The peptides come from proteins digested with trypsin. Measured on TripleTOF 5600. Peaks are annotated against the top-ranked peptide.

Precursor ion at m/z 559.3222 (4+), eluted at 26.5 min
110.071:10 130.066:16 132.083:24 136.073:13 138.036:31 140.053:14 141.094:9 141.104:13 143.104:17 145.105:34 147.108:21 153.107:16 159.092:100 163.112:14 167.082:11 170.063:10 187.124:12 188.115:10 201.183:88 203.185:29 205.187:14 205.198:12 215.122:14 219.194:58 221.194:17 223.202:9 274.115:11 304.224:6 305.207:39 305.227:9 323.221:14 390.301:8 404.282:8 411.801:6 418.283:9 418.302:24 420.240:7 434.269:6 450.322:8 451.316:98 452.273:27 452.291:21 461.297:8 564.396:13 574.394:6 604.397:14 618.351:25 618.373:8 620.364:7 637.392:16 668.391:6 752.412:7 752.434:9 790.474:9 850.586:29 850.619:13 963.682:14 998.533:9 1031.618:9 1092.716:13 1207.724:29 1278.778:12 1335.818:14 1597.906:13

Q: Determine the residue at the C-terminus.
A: It is lysine (K).

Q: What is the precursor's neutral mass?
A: The calculation (m/z − 1.00728) × 4 returns 2233.260 Da.

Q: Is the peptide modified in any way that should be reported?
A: Yes, namely an iTRAQ 8-plex tag on the N-terminus, an iTRAQ 8-plex tag on K2 and an iTRAQ 8-plex tag on K11.

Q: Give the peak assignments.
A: 451.316 (y_1 +K[iTRAQ8plex]), 637.392 (y_2 +W), 752.434 (y_3 +D), 418.302 (b_1 +[iTRAQ8plex]-I), 850.586 (b_2 +K[iTRAQ8plex]), 963.682 (b_3 +L), 1092.716 (b_4 +E), 1278.778 (b_6 +DA), 1335.818 (b_7 +G), 1597.906 (b_9 +FD), 620.364 (y_2-NH3), 390.301 (a_1), 159.092 (imm W)

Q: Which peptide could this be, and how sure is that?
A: [iTRAQ8plex]-IK[iTRAQ8plex]LEDAGFDWK[iTRAQ8plex] 99%